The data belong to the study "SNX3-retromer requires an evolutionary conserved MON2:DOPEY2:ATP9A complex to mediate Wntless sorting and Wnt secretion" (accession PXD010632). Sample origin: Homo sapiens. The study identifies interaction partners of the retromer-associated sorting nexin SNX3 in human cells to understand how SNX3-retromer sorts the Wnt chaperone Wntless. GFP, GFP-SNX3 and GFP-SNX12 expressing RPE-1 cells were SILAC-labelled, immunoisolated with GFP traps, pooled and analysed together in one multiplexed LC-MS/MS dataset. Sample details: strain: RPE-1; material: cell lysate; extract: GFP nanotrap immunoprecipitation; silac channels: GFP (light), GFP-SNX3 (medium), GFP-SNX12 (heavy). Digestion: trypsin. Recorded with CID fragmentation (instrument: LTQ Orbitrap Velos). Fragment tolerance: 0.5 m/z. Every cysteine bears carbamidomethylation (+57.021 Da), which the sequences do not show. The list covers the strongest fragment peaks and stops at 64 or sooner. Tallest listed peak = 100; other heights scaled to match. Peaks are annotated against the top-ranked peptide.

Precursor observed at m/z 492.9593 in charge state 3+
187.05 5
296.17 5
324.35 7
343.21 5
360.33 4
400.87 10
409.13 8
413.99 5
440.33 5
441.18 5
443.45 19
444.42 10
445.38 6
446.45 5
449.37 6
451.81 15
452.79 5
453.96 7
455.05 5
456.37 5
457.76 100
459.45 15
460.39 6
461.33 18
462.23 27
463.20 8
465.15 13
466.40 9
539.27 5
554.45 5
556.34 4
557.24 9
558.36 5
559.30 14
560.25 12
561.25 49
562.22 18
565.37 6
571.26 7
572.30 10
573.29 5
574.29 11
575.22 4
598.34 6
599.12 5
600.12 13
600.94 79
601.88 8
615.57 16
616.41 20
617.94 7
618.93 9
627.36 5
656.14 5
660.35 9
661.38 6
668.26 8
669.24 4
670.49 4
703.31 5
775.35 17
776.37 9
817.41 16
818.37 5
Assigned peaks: 462.23: y4, 561.25: y5, 660.35: y6, 775.35: y7, 559.30: y10²⁺, 360.33: b3, 461.33: b4, 574.29: b5, 817.41: b7, 409.13: b7²⁺, 556.34: b5-H2O, 557.24: b5-NH3, 463.20: y4 iso1, 562.22: y5 iso1, 575.22: b5 iso1, 776.37: y7 iso1, 818.37: b7 iso1
Candidate: NK(+4)ITLQDVVSHSK(+4) (prob. 99%)
PTMs: a SILAC label on K2 and a SILAC label on K13
Chemical formula: C63H101[2H]8N19O21
Matched intensity: 30%
Cleavages seen: 7 of 12
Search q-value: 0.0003
Protein: Ras GTPase-activating-like protein IQGAP1 (IQGAP1, P46940)
Taxon: Homo sapiens
Observed mass: 1475.856 Da